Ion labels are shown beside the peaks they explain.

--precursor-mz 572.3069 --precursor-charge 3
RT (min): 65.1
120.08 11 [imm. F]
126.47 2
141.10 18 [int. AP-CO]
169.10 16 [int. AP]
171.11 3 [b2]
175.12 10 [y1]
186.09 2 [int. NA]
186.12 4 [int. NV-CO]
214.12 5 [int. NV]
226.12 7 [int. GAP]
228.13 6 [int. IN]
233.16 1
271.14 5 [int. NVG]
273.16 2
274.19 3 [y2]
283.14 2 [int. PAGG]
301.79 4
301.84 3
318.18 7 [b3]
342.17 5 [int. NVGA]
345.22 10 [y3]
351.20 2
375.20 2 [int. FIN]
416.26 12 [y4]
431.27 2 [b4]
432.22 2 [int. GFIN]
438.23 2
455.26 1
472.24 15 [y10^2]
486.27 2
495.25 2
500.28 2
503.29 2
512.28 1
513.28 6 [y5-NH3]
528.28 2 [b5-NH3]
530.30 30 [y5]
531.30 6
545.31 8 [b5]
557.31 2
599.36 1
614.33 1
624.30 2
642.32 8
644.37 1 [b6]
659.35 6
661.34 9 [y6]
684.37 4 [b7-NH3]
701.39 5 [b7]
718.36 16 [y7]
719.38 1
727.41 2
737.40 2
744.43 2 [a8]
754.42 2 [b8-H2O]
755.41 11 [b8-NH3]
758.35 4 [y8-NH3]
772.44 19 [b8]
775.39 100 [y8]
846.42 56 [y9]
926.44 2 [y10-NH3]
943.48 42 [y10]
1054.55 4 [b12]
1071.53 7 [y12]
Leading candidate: IGFINVGAPAGGMNAAVR
Assignment confidence: near certain
Could also be: none
Mods: none
Formula: C75H123N23O21S
Calculated mass: 1713.8985 Da
Cleavages seen: 16 of 17

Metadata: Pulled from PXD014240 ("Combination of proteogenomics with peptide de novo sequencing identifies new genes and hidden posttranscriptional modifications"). Organism(s): Sordaria macrospora. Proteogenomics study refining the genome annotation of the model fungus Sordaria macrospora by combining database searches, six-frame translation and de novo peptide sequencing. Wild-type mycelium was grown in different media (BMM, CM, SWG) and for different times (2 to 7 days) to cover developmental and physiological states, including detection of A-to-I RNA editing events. Recorded for this sample: strain: R19027 (wild type); genotype: wild type; genome: PRJNA391581; material: mycelium; time: 7 days; medium: BMM liquid medium; method: trypsin digestion, pH 8. Enzyme used for proteolysis: trypsin.